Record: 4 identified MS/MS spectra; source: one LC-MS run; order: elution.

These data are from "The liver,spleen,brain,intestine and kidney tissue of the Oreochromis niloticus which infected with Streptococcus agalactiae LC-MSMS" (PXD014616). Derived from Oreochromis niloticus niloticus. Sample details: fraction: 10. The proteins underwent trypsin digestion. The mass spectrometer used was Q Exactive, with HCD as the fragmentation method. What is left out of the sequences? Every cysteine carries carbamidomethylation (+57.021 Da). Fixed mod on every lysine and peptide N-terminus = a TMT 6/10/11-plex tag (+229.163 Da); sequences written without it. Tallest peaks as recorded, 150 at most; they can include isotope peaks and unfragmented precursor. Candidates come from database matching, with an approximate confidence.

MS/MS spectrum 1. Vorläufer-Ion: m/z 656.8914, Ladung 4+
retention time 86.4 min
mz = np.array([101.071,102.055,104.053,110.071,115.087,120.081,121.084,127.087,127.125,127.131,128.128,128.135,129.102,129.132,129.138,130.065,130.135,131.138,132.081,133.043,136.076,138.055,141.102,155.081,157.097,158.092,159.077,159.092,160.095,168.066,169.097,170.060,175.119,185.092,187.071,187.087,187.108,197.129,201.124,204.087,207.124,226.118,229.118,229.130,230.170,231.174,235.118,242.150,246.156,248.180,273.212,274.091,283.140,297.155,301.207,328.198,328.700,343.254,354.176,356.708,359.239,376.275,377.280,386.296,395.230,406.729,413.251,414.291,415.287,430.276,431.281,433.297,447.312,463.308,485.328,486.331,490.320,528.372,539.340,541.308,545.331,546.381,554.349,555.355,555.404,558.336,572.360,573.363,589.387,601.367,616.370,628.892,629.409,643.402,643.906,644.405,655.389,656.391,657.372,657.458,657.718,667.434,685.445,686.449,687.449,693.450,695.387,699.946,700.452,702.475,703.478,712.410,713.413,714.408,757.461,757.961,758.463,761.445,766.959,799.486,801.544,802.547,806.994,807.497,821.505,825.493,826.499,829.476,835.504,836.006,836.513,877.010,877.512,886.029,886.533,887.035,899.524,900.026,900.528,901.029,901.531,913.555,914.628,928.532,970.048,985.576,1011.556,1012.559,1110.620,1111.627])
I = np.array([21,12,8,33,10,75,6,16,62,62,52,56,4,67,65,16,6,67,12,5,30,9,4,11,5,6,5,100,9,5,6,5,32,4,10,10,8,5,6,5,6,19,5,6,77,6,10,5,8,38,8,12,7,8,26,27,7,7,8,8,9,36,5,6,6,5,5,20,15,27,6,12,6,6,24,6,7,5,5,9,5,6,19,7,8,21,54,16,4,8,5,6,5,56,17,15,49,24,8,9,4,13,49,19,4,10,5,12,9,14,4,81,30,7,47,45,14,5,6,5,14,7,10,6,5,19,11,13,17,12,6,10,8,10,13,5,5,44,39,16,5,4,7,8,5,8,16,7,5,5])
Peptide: AIASLWGKIDVGEIGPQALAR as its M+1 isotope
Reliability: confident, 99%
Next best: none close
Peak identities:
immonium W: 159.092
y(7): 712.410
intact tag: 230.170
tag reporter: 129.132
tag reporter: 131.138
tag reporter: 129.138
tag reporter: 127.125
tag reporter: 127.131
tag reporter: 128.135
b(8)++: 643.402
b(4): 572.360
tag reporter: 128.128
b(5): 685.445
b(10)++: 757.461
b(10)++ M+1: 757.961
b(13)++: 900.026
b(13)++ M+1: 900.528
y(1): 175.119
y(7) M+1: 713.413
y(6)++: 328.198
y(4): 430.276
b(1): 301.207
b(3): 485.328
y(5): 558.336
immonium Q: 101.071
b(2): 414.291
b(5) M+1: 686.449
y(8): 825.493
internal PQ: 226.118
b(4)-H2O: 554.349
b(8)++ M+1: 643.906
b(12)++: 835.504
internal GP-CO: 127.087
y(10): 1011.556
b(13)++ M+2: 901.029
b(4) M+1: 573.363
internal GK: 415.287
b(8)++ M+2: 644.405
b(10)++ M+2: 758.463
b(5)-H2O: 667.434
b(12)++ M+1: 836.006
b(9)++: 699.946
immonium E: 102.055
y(8) M+1: 826.499
internal GP: 155.081
internal GE: 187.071
y(15)++: 877.010
b(11)++: 806.994
y(3): 359.239
immonium W M+1: 160.095
b(9)++ M+1: 700.452
y(5)-NH3: 541.308
y(15)++ M+1: 877.512
internal GPQA: 354.176
internal PQA: 297.155
a(1): 273.212
y(2): 246.156
internal WGK: 601.367
y(7)++: 356.708
internal GPQ: 283.140
b(4)-H2O M+1: 555.355
y(10) M+1: 1012.559
y(6)++ M+1: 328.700
y(4) M+1: 431.281
y(1)-NH3: 158.092
b(12)++ M+2: 836.513
a(2): 386.296
b(11)++ M+1: 807.497
tag reporter: 130.135
b(3) M+1: 486.331
internal SL: 201.124
y(2)-NH3: 229.130
intact tag M+1: 231.174
b(13)++ M+3: 901.531
y(7)-NH3: 695.387
y(16)++: 970.048
y(11): 1110.620
internal ID: 229.118
y(11) M+1: 1111.627
y(8)++: 413.251
internal GKI: 528.372
internal VG: 157.097
internal AS: 159.077
internal VG-CO: 129.102
b(5) M+2: 687.449

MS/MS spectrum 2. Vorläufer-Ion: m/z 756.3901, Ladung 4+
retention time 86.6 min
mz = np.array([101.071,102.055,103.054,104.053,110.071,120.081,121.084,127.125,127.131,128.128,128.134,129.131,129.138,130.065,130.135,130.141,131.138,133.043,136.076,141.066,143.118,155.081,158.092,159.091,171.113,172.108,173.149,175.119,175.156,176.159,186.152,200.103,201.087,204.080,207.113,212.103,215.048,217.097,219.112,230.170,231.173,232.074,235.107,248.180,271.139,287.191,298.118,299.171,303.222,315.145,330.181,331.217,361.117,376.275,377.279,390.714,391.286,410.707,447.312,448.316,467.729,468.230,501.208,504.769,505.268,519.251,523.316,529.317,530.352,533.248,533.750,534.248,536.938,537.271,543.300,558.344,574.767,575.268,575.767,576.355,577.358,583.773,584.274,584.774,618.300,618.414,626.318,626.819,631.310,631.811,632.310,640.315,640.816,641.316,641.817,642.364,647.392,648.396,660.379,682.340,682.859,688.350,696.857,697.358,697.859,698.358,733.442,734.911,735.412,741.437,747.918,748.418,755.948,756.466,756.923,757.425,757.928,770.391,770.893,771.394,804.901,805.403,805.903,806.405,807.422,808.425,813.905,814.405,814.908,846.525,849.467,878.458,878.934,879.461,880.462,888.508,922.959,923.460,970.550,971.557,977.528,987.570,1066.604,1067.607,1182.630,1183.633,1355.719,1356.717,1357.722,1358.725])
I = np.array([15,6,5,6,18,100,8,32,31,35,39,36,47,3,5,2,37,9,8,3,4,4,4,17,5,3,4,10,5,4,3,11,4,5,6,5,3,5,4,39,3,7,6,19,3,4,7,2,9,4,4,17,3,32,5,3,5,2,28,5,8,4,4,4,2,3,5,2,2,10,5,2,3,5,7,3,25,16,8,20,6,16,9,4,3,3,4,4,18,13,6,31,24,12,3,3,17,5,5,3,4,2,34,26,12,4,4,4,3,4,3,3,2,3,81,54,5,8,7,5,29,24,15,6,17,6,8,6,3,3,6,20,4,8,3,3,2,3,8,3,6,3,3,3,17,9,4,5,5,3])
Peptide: HGVHCNMTLLFSFAQAVACAEAK as its M+2 isotope
Reliability: confident, 98%
Next best: none close
Peak identities:
immonium F: 120.081
tag reporter: 129.138
tag reporter: 128.134
intact tag: 230.170
tag reporter: 131.138
tag reporter: 129.131
tag reporter: 128.128
b(10)++: 696.857
y(1): 376.275
tag reporter: 127.125
tag reporter: 127.131
b(9)++: 640.315
b(12)-H2O++: 804.901
y(2): 447.312
b(10)++ M+1: 697.358
b(8)-H2O++: 574.767
b(9)++ M+1: 640.816
b(12)-H2O++ M+1: 805.403
y(6): 878.458
y(3): 576.355
immonium H: 110.071
b(9)-H2O++: 631.310
y(5): 807.422
y(4): 647.392
b(8)++: 583.773
b(8)-H2O++ M+1: 575.268
immonium Q: 101.071
b(12)-H2O++ M+2: 805.903
b(9)-H2O++ M+1: 631.811
b(10)++ M+2: 697.859
b(9)++ M+2: 641.316
internal AQ: 200.103
b(7)++: 533.248
b(8)++ M+1: 584.274
immonium C(cam): 133.043
b(11)++: 770.391
b(8)-H2O++ M+2: 575.767
y(6) M+1: 879.461
b(6)++: 467.729
b(12)++: 813.905
immonium F M+1: 121.084
b(11)++ M+1: 770.893
internal AC: 232.074
internal FS: 235.107
y(7): 977.528
b(12)++ M+1: 814.405
b(9)-H2O++ M+2: 632.310
y(3) M+1: 577.358
internal FS-CO: 207.113
y(5) M+1: 808.425
b(12)-H2O++ M+3: 806.405
immonium E: 102.055
immonium M: 104.053
y(4) M+1: 648.396
internal AC-CO: 204.080
y(2) M+1: 448.316
internal AV: 171.113
b(7)++ M+1: 533.750
internal FS-H2O: 217.097
y(1) M+1: 377.279
b(11)++ M+2: 771.394
tag reporter: 130.135
b(4): 660.379
b(3): 523.316
b(6)++ M+1: 468.230
b(10)++ M+3: 698.358
b(13)-NH3++: 878.934
internal AE: 201.087
internal AV-CO: 143.118
internal FA: 219.112
b(8)++ M+2: 584.774
intact tag M+1: 231.173
y(3)-H2O: 558.344
b(12)++ M+2: 814.908
internal CAE: 361.117
y(6) M+2: 880.462
b(9)++ M+3: 641.817
b(14)++ M+1: 923.460
internal AQ-CO: 172.108
internal AQA: 271.139
b(4)-H2O: 642.364
b(5)++: 410.707
tag reporter: 130.141
b(7)++ M+2: 534.248
b(14)++: 922.959
b(10)-NH3++: 688.350
internal QAV: 299.171

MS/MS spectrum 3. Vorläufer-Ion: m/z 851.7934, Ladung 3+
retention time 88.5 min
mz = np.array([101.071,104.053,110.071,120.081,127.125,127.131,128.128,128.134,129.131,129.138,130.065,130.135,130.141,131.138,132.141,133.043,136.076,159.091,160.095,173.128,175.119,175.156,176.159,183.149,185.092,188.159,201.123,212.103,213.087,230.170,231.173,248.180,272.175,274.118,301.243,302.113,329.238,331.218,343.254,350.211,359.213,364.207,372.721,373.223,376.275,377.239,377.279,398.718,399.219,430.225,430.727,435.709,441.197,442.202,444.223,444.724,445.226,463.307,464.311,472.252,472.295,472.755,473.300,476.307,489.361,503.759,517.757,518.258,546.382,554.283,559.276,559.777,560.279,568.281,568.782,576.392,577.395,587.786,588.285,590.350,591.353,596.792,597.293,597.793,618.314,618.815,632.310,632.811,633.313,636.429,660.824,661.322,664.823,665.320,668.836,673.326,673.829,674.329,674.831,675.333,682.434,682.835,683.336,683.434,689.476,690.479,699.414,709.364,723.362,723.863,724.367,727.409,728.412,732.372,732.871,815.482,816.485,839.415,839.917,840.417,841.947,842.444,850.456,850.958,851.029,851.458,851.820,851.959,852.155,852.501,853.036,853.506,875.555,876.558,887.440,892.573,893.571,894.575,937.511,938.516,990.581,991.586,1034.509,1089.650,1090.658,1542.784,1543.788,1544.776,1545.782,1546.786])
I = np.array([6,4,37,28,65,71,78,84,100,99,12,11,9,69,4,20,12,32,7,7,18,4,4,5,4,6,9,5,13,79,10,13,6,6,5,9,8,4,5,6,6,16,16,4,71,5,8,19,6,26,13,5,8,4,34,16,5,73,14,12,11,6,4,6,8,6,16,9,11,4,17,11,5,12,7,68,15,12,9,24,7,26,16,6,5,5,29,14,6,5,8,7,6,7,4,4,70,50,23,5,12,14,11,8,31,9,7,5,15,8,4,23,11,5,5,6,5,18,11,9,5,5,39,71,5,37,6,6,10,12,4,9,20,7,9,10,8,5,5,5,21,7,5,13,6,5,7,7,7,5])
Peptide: VFNHCFTGATVVDWLISK as its M+1 isotope
Reliability: confident, 99%
Next best: none close
Peak identities:
tag reporter: 129.131
tag reporter: 129.138
tag reporter: 128.134
intact tag: 230.170
tag reporter: 128.128
y(2): 463.307
y(1): 376.275
tag reporter: 127.131
b(10)-H2O++: 673.829
tag reporter: 131.138
y(3): 576.392
tag reporter: 127.125
b(10)-H2O++ M+1: 674.329
parent+++: 851.458
immonium H: 110.071
b(5)++: 444.223
immonium W: 159.091
y(4): 689.476
b(9)++: 632.310
immonium F: 120.081
b(8)++: 596.792
b(3): 590.350
b(10)-H2O++ M+2: 674.831
b(4): 727.409
y(6): 990.581
immonium C(cam): 133.043
y(5): 875.555
b(13)++: 839.415
b(7)-H2O++: 559.276
b(6)++: 517.757
b(8)++ M+1: 597.293
b(5)++ M+1: 444.724
b(4)++: 364.207
b(11)-H2O++: 723.362
y(3) M+1: 577.395
b(9)++ M+1: 632.811
y(2) M+1: 464.311
b(10)++: 682.835
y(7): 1089.650
b(8)-H2O++: 587.786
b(7)++: 568.281
b(7)-H2O++ M+1: 559.777
tag reporter: 130.135
b(10)++ M+1: 683.336
b(4) M+1: 728.412
b(13)++ M+1: 839.917
intact tag M+1: 231.173
y(4) M+1: 690.479
b(13)++ M+2: 840.417
b(5): 887.440
internal TV: 201.123
b(8)-H2O++ M+1: 588.285
b(6)++ M+1: 518.258
internal DW: 302.113
tag reporter: 130.141
y(1) M+1: 377.279
b(1): 329.238
b(11)-H2O++ M+1: 723.863
y(5) M+1: 876.558
internal TV-CO: 173.128
immonium W M+1: 160.095
b(12)-NH3: 1545.782
b(7)++ M+1: 568.782
b(3) M+1: 591.353
a(4): 699.414
y(6) M+1: 991.586
b(2): 476.307
y(7) M+1: 1090.658
b(9)++ M+2: 633.313
internal DW-CO: 274.118
b(8)++ M+2: 597.793
b(10)-H2O++ M+3: 675.333
b(11)++: 732.372
b(6): 1034.509
b(5)-NH3++: 435.709
b(5)++ M+2: 445.226
b(11)++ M+1: 732.871
a(1): 301.243
b(12)-NH3 M+1: 1546.786
b(7)-H2O++ M+2: 560.279
b(11)-H2O++ M+2: 724.367
tag reporter M+1: 132.141

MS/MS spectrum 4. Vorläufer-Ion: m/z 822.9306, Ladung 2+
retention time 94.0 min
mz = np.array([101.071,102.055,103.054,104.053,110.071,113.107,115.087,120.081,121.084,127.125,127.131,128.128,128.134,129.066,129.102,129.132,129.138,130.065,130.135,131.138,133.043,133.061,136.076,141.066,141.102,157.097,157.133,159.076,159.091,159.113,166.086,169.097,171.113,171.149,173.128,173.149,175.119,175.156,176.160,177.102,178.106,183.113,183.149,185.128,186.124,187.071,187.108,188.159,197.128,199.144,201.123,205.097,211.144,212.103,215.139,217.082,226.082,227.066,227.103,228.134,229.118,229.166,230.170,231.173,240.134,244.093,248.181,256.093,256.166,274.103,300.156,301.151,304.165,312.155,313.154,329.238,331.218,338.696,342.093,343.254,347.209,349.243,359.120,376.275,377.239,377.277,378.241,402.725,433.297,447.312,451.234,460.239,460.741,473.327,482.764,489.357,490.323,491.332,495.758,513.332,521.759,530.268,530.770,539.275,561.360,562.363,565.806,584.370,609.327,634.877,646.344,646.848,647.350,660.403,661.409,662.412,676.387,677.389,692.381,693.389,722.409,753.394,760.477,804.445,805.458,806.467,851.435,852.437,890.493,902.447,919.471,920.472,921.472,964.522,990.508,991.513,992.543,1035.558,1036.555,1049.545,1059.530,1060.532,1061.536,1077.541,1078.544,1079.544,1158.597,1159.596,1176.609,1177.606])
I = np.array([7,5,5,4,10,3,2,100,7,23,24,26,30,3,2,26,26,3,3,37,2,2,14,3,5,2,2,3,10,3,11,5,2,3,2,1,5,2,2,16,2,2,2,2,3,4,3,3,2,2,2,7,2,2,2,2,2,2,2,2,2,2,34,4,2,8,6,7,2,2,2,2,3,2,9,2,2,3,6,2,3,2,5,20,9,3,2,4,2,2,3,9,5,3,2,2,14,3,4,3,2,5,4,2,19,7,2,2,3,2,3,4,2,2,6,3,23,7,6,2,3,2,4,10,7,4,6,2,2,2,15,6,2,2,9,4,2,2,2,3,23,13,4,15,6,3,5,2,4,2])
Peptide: FLADQDASVVGFF
Reliability: confident, 99%
Next best: none close
Peak identities:
immonium F: 120.081
tag reporter: 131.138
intact tag: 230.170
tag reporter: 128.134
tag reporter: 129.132
tag reporter: 129.138
tag reporter: 128.128
tag reporter: 127.131
tag reporter: 127.125
b(8)-H2O: 1059.530
b(4): 676.387
b(3): 561.360
internal GF-CO: 177.102
b(6): 919.471
b(8): 1077.541
b(2): 490.323
b(8)-H2O M+1: 1060.532
y(1): 166.086
b(5): 804.445
y(2): 313.154
b(1): 377.239
b(7): 990.508
internal DQ: 244.093
b(4) M+1: 677.389
immonium F M+1: 121.084
internal DAS-H2O: 256.093
internal GF: 205.097
immonium Q: 101.071
b(3) M+1: 562.363
b(6) M+1: 920.472
b(8) M+1: 1078.544
internal SV-H2O: 169.097
internal DQD: 359.120
b(9)-H2O: 1158.597
b(9): 1176.609
b(8)-H2O M+2: 1061.536
intact tag M+1: 231.173
internal AD: 187.071
b(7) M+1: 991.513
internal AS-H2O: 141.066
tag reporter: 130.135
internal AS: 159.076
internal VV-CO: 171.149
internal SV: 187.108
internal SV-CO: 159.113
y(4)-H2O: 451.234
b(8) M+2: 1079.544
internal VGF: 304.165
a(8): 1049.545
b(9)-H2O M+1: 1159.596
internal VVG: 256.166
internal VG: 157.097
b(1) M+1: 378.241
internal GF-CO M+1: 178.106
a(1): 349.243
internal LA: 185.128
internal VG-CO: 129.102
internal LA-CO: 157.133
b(6) M+2: 921.472
b(6)-NH3: 902.447
internal LAD: 300.156
b(9) M+1: 1177.606
internal VV: 199.144
internal DAS: 274.103